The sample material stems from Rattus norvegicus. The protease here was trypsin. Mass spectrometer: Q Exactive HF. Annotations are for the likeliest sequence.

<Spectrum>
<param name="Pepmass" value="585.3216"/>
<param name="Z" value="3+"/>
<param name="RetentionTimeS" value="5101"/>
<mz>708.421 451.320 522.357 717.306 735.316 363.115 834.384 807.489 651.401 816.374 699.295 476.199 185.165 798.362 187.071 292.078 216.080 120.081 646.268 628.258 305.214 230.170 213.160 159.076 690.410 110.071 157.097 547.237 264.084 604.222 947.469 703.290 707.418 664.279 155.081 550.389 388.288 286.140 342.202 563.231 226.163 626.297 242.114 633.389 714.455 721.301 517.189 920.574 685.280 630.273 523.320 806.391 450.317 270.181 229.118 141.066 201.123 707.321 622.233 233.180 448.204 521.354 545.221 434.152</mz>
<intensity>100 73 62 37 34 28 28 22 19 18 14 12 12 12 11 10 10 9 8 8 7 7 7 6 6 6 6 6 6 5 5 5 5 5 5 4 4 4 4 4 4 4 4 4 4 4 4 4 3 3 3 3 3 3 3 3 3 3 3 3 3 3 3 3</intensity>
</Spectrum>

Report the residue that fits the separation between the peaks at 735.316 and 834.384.
The two peaks differ by 99.068; this matches valine (V), residue mass 99.068.

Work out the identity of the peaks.
* 157.097 = internal-VG
* 159.076 = internal-GE-28
* 185.165 = internal-VL-28
* 187.071 = internal-GE
* 201.123 = internal-LS
* 213.160 = internal-VL
* 226.163 = y(1)^2
* 264.084 = a(2)
* 270.181 = internal-LVG
* 286.140 = internal-VGE
* 292.078 = b(2)
* 305.214 = intact tag
* 363.115 = b(3)
* 448.204 = a(4)
* 451.320 = y(1)
* 476.199 = b(4)
* 522.357 = y(2)
* 545.221 = b(5)-18
* 563.231 = b(5)
* 633.389 = y(3)-18
* 646.268 = b(6)-18
* 651.401 = y(3)
* 664.279 = b(6)
* 690.410 = y(4)-18
* 707.321 = a(7)
* 708.421 = y(4)
* 717.306 = b(7)-18
* 735.316 = b(7)
* 806.391 = a(8)
* 807.489 = y(5)
* 816.374 = b(8)-18
* 834.384 = b(8)
* 920.574 = y(6)
* 947.469 = b(9)

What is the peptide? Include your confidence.
- C[Carbamidomethyl]MALSTAVLVGEAK[TMTpro]: 0.99

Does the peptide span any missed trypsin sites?
Count: 0.

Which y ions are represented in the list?
y1, y2, y3, y4, y5 and y6.

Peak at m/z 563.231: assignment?
That's b(5) at m/z 563.231, in other words the first 5 residues (CMALS), charge 1+.

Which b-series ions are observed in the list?
b2, b3, b4, b5, b6, b7, b8 and b9.